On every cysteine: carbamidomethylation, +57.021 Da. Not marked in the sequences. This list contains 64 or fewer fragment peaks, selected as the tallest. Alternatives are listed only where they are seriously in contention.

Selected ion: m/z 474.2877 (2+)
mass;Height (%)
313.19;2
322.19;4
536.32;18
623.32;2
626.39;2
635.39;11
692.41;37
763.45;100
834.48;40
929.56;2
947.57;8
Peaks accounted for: 763.45 y6; 834.48 y7; 692.41 y5; 536.32 y3; 635.39 y4; 947.57 p; 322.19 y2; 626.39 b6; 313.19 b4
Possible peptides:
  LAAGVK(hib)FR, 90%
Precursor mass error: +0.9 ppm; Bonds covered: 6 of 7; Protein: Phosphatidylinositol N-acetylglucosaminyltransferase subunit Q (Pigq, Q9QYT7); Location: 509-516; Organism: Mus musculus; Observed mass: 946.561 Da

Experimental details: Sampled organism(s): Mus musculus. The sample: material: kidney. Peptides were generated by digestion with trypsin. Analysis was carried out on timsTOF Pro. Multiply charged fragments may be listed at their singly charged m/z, since the data were charge-deconvoluted.